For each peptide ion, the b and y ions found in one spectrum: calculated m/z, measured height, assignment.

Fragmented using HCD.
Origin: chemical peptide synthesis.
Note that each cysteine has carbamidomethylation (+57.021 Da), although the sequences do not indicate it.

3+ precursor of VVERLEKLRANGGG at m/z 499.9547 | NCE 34
699.89,100 (y13(2+));650.36,83 (y12(2+));644.35,11 (y7);585.84,10 (y11(2+));683.40,10 (b12(2+));
711.91,10 (b13(2+));199.14,8 (b2);654.89,8 (b11(2+));772.44,7 (y8);133.06,6 (y2);
531.26,5 (y6);726.41,4 (b6);484.29,3 (b4);190.08,2 (y3);854.51,2 (b7);
901.48,2 (y9);1014.57,2 (y10);386.72,1 (y8(2+));562.35,1 (b9(2+));597.37,1 (b5)

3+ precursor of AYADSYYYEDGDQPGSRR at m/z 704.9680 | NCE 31
939.90,100 (y16(2+));846.87,53 (y14(2+));904.38,47 (y15(2+));235.11,43 (b2);721.82,29 (y12(2+));
436.72,28 (y8(2+));700.38,25 (y6);803.35,19 (y13(2+));640.29,15 (y11(2+));350.70,13 (y6(2+));
872.43,11 (y8);306.14,6 (b3);175.12,4 (y1);494.23,4 (y9(2+));558.76,4 (y10(2+));
572.33,4 (y5);1021.43,4 (y17(2+));421.17,3 (b4)

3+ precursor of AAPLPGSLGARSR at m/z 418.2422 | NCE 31
450.75,100 (y9(2+));555.82,14 (y11(2+));507.29,6 (b6);402.23,4 (y8(2+));143.08,3 (b2);
175.12,2 (y1);240.13,2 (b3);418.25,2 (y3);900.50,2 (y9)

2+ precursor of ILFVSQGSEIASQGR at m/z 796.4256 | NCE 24
1119.54,100 (y11);374.24,75 (b3);904.45,75 (y9);227.18,52 (b2);683.34,47 (y13(2+));
518.27,38 (y5);447.23,32 (y4);1032.51,31 (y10);1218.61,28 (y12);473.31,24 (b4);
631.35,19 (y6);847.43,19 (y8);1365.68,18 (y13);560.27,16 (y11(2+));232.14,14 (y2);
760.39,13 (y7);688.40,11 (b6);360.20,10 (y3);609.81,8 (y12(2+));560.34,7 (b5);
739.88,6 (y14(2+));961.50,6 (b9);1074.58,6 (b10);745.42,5 (b7);1145.62,5 (b11);
516.76,4 (y10(2+));175.12,2 (y1);832.46,2 (b8);1360.71,1 (b13)

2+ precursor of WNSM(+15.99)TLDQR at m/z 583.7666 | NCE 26
866.40,100 (y7);303.18,75 (y2);980.45,36 (y8);301.13,32 (b2);632.34,31 (y5);
418.20,25 (y3);779.37,19 (y6);531.29,16 (y4);433.71,12 (y7(2+));175.12,8 (y1);
388.16,6 (b3);864.36,6 (b7);992.41,6 (b8);490.73,5 (y8(2+));535.20,3 (b4);
390.19,1 (y6(2+));749.33,1 (b6)

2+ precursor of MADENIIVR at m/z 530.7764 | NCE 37
858.47,100 (y7);929.51,67 (y8);175.12,56 (y1);614.40,46 (y5);743.44,45 (y6);
387.27,40 (y3);203.08,27 (b2);274.19,25 (y2);500.36,21 (y4);318.11,16 (b3);
447.15,4 (b4)

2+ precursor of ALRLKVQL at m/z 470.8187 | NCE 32
582.41,100 (b5);681.48,69 (b6);756.51,50 (y6);341.23,42 (b3);454.31,38 (b4);
132.10,30 (y1);378.76,26 (y6(2+));260.16,22 (y2);405.27,19 (b7(2+));185.13,15 (b2);
809.54,9 (b7);435.30,8 (y7(2+));291.71,6 (b5(2+));359.23,5 (y3);487.32,5 (y4);
600.41,5 (y5);869.59,3 (y7)

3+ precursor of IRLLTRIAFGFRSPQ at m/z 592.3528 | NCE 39
244.13,100 (y2);147.08,86 (y1);753.43,82 (y13(2+));691.35,61 (y6);838.42,46 (y7);
909.46,39 (y8);377.26,36 (b6(2+));571.36,36 (b10(2+));270.19,21 (b2);496.36,21 (b4);
644.90,21 (b11(2+));696.89,21 (y12(2+));1022.54,21 (y9);331.16,14 (y3);597.41,11 (b5);
634.33,11 (y5);383.28,7 (b3);469.32,7 (b8(2+));640.35,7 (y11(2+));346.18,4 (y6(2+))

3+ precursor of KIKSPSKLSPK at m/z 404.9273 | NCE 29
542.84,100 (y10(2+));843.49,83 (y8);486.30,69 (y9(2+));756.46,64 (y7);444.28,56 (y4);
244.17,47 (y2);147.11,36 (y1);242.19,33 (b2);572.38,33 (y5);641.40,31 (b6);
331.20,28 (y3);422.25,28 (y8(2+));533.83,28 (b10(2+));378.73,22 (y7(2+));485.31,22 (b9(2+));
385.25,17 (b7(2+));659.41,17 (y6)

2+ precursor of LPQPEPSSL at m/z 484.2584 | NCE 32
132.10,100 (y1);565.30,96 (b5);219.13,79 (y2);339.20,34 (b3);403.22,28 (y4);
749.38,25 (b7);836.41,23 (b8);211.14,15 (b2);436.26,9 (b4);306.17,6 (y3)